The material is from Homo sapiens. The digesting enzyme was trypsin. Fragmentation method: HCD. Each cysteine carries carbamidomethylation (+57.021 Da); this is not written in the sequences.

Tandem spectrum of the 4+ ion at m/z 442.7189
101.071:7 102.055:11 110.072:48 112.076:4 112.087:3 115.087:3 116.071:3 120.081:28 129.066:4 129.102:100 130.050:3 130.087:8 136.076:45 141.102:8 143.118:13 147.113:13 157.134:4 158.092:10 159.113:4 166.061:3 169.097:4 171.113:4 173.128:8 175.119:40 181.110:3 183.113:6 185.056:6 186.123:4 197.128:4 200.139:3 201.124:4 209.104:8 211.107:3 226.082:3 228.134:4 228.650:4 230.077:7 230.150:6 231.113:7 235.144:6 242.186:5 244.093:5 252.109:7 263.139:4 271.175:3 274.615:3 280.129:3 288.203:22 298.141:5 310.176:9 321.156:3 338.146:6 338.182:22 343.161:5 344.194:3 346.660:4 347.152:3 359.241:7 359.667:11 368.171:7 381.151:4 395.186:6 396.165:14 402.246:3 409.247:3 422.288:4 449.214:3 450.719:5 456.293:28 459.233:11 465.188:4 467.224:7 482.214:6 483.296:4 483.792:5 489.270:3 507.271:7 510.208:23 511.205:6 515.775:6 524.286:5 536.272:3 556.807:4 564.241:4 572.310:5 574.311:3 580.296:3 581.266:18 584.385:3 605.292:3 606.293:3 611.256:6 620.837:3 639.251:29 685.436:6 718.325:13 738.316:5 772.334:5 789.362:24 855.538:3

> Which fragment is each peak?
101.071 → imm(Q)
102.055 → imm(E)
110.072 → imm(H)
112.087 → imm(R-NH3)
120.081 → imm(F)
136.076 → imm(Y)
158.092 → y1-NH3+
175.119 → y1+
181.110 → int(AH-CO)
200.139 → int(KA)
209.104 → int(AH)
226.082 → int(NE-H2O)
231.113 → a2+
242.186 → int(LK)
244.093 → int(NE)
252.109 → int(HN)
321.156 → y2-NH3+
338.182 → y2+
343.161 → int(NEV)
359.667 → y5++
368.171 → a3+
381.151 → int(HNE)
395.186 → y6++
396.165 → b3+
449.214 → y3-H2O+
450.719 → y7-NH3++
459.233 → y7++
467.224 → y3+
482.214 → a4+
510.208 → b4+
515.775 → y8++
564.241 → y4-NH3+
581.266 → y4+
611.256 → a5+
639.251 → b5+
718.325 → y5+
738.316 → b6+
772.334 → y6-NH3+
789.362 → y6+

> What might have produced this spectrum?
[-17.0265]-QFHNEVLKAHNEYR
Certainty: 99%

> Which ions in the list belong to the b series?
b3, b4, b5 and b6.